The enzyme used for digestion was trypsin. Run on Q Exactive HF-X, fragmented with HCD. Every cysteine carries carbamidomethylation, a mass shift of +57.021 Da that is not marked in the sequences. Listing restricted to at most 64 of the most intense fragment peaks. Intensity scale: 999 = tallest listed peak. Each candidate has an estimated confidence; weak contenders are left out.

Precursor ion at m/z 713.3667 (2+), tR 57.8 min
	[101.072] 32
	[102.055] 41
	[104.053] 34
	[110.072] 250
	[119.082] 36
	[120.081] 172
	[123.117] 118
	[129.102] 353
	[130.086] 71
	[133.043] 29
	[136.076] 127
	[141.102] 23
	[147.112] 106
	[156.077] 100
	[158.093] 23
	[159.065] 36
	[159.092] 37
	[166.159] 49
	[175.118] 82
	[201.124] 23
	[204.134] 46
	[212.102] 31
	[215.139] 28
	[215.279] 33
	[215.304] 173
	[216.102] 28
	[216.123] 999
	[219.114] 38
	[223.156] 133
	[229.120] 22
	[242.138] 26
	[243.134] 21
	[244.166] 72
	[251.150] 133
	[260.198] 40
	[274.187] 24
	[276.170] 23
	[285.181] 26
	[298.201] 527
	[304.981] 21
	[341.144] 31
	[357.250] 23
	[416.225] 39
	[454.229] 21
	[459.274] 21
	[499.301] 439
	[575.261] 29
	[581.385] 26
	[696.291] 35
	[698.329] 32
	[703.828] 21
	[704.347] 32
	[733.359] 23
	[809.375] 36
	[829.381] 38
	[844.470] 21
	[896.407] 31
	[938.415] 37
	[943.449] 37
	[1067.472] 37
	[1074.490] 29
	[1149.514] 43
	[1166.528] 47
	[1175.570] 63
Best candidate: HLTDDNLEEVLK
Estimated confidence: 99%
Formula: C61H100N16O23 | Precursor mass error: +2.9 ppm | Explained intensity: 28% | Cleavages seen: 8 of 11 | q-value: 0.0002 | Measured neutral mass: 1424.719 Da | Order not fixed by the main ion series: H1-L2, T3-D5
Matched peaks: y1+ 147.112 | y2+ 260.198 | y7+ 844.470 | y10+ 1175.570 | b2+ 251.150 | b6+ 696.291 | b7+ 809.375 | b8+ 938.415 | b9+ 1067.472 | b10+ 1166.528 | y1-H2O+ 129.102 | y1-NH3+ 130.086 | b10-NH3+ 1149.514 | b10-NH3++ 575.261 | a2+ 223.156 | precursor-H2O++ 704.347 | Imm-E 102.055 | Imm-H 110.072